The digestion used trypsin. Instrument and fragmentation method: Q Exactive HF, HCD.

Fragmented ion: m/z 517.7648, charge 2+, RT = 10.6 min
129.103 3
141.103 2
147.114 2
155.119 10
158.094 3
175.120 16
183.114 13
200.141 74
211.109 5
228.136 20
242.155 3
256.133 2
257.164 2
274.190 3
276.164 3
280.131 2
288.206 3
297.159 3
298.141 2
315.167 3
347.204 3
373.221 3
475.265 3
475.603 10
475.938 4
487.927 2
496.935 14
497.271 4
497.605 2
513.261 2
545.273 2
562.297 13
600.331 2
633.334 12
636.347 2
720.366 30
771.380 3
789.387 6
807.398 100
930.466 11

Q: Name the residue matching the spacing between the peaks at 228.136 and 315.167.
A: Gap 87.031: serine (S), residue mass 87.032.

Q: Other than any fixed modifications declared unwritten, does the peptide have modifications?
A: None.

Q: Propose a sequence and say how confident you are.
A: NLSSASQATR - 99%

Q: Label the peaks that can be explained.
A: [(175.12, "y(1)"), (276.16, "y(2)"), (347.20, "y(3)"), (475.27, "y(4)"), (562.30, "y(5)"), (633.33, "y(6)"), (720.37, "y(7)"), (807.40, "y(8)"), (228.14, "b(2)"), (315.17, "b(3)"), (158.09, "y(1)-NH3"), (545.27, "y(5)-NH3"), (789.39, "y(8)-H2O"), (211.11, "b(2)-NH3"), (297.16, "b(3)-H2O"), (298.14, "b(3)-NH3"), (200.14, "a(2)")]

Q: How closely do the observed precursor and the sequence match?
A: theoretical_mz=517.7649; error=-0.2 ppm.

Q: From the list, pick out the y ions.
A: y1, y2, y3, y4, y5, y6, y7 and y8.